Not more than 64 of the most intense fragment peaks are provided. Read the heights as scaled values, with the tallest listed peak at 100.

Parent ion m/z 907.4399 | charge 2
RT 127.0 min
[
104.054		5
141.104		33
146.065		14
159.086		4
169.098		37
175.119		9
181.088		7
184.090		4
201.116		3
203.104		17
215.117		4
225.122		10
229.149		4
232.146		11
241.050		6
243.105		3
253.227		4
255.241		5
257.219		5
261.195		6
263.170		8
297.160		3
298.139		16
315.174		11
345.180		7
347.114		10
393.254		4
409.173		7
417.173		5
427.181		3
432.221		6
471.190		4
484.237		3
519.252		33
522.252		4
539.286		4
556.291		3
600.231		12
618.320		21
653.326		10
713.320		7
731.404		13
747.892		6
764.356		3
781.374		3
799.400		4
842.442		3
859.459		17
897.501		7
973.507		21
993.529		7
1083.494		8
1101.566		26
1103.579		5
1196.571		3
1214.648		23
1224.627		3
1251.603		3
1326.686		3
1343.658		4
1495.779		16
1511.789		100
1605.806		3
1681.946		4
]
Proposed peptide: (ac)-MEPAELQNQLVSAEGR
Estimated probability: 99%
Mods: acetylation on the N-terminus | Explained intensity: 65% | Bond coverage: 11 of 15 | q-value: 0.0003
Peak labels:
[
104.054		5 imm. M
141.104		33 int(PA-CO)
146.065		14 a1
159.086		4 unassigned
169.098		37 int(PA)
175.119		9 y1
181.088		7 unassigned
184.090		4 unassigned
201.116		3 unassigned
203.104		17 unassigned
215.117		4 y2-NH3
225.122		10 unassigned
229.149		4 unassigned
232.146		11 unassigned
241.050		6 unassigned
243.105		3 unassigned
253.227		4 unassigned
255.241		5 unassigned
257.219		5 unassigned
261.195		6 unassigned
263.170		8 unassigned
297.160		3 unassigned
298.139		16 int(EPA)
315.174		11 unassigned
345.180		7 unassigned
347.114		10 unassigned
393.254		4 unassigned
409.173		7 unassigned
417.173		5 unassigned
427.181		3 int(EPAE)
432.221		6 y4
471.190		4 b4
484.237		3 unassigned
519.252		33 y5
522.252		4 unassigned
539.286		4 int(PAELQ)
556.291		3 unassigned
600.231		12 b5
618.320		21 y6
653.326		10 int(PAELQN)
713.320		7 b6
731.404		13 y7
747.892		6 unassigned
764.356		3 unassigned
781.374		3 unassigned
799.400		4 unassigned
842.442		3 y8-NH3
859.459		17 y8
897.501		7 unassigned
973.507		21 y9
993.529		7 unassigned
1083.494		8 unassigned
1101.566		26 y10
1103.579		5 unassigned
1196.571		3 b10
1214.648		23 y11
1224.627		3 unassigned
1251.603		3 unassigned
1326.686		3 unassigned
1343.658		4 unassigned
1495.779		16 unassigned
1511.789		100 y14
1605.806		3 unassigned
1681.946		4 unassigned
]

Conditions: The sample derives from Cricetulus griseus. Conditions of this sample: run type: fraction series; strain: CHO-K1 GS; material: cells; extract: tryptic peptides, high pH reversed-phase fraction; fraction: fraction 1. Digestion enzyme: trypsin. Instrument for these spectra: timsTOF Pro.